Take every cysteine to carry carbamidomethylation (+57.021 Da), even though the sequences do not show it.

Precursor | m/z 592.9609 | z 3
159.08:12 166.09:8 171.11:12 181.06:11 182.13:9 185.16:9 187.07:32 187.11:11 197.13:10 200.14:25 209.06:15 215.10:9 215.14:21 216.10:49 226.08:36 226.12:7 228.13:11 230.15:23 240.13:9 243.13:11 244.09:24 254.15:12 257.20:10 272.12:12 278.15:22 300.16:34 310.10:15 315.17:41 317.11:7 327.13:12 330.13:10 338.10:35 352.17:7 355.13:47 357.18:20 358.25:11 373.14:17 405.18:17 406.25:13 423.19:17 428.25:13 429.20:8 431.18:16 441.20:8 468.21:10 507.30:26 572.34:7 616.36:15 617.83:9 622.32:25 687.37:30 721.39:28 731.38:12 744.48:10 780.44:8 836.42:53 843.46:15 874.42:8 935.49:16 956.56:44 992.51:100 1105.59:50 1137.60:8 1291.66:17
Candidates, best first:
1. ENELGELGVDVDTKKM (prob. 0.99)
Modifications: none; Chemical formula: C74H125N19O29S; Calculated monoisotopic mass: 1775.8611 Da; Precursor mass error: -0.1 ppm; Intensity explained: 65%; Bonds covered: 13 of 15; From protein: Nucleolar GTP-binding protein 1 (nog-1, O44411); Position in protein: 575-590; Protein's organism: Caenorhabditis elegans; Termini: one end was not made by the enzyme; Stretches of unproven order: E1-N2, K15-M16
Assignments: 159.08: int GE-28 | 171.11: int LG | 187.07: int GE | 187.11: int VD-28 | 215.10: int VD | 215.14: int EL-28 | 216.10: a2 | 226.08: b2-18 | 230.15: int TK | 243.13: int EL | 244.09: b2 | 254.15: y4(2+) | 257.20: int KK | 272.12: int GVD | 278.15: y2 | 300.16: int ELG | 330.13: int DVD | 355.13: b3-18 | 357.18: int NEL | 358.25: int TKK | 373.14: b3 | 406.25: y3 | 429.20: int ELGE | 431.18: int DVDT | 468.21: b4-18 | 507.30: y4 | 617.83: y11(2+) | 622.32: y5 | 721.39: y6 | 836.42: y7 | 935.49: y8 | 992.51: y9 | 1105.59: y10 | 1291.66: y12

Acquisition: The sample derives from Caenorhabditis elegans. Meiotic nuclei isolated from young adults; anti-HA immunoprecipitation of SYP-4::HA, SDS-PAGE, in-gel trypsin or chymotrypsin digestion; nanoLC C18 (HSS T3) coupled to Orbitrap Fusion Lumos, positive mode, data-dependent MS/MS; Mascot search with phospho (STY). Experimental condition: strain: syp-4::ha(ie29); gfp::cosa-1(meIs8); genotype: HA-tagged SYP-4, GFP-tagged COSA-1; material: meiotic nuclei from germline; time: young adult (48 hours after L1); medium: peptone-enriched nematode growth medium with E. coli OP50; treatment: bait: anti-HA antibody (SYP-4::HA); extract: anti-HA immunoprecipitation, in-gel digestion. The digestion used chymotrypsin.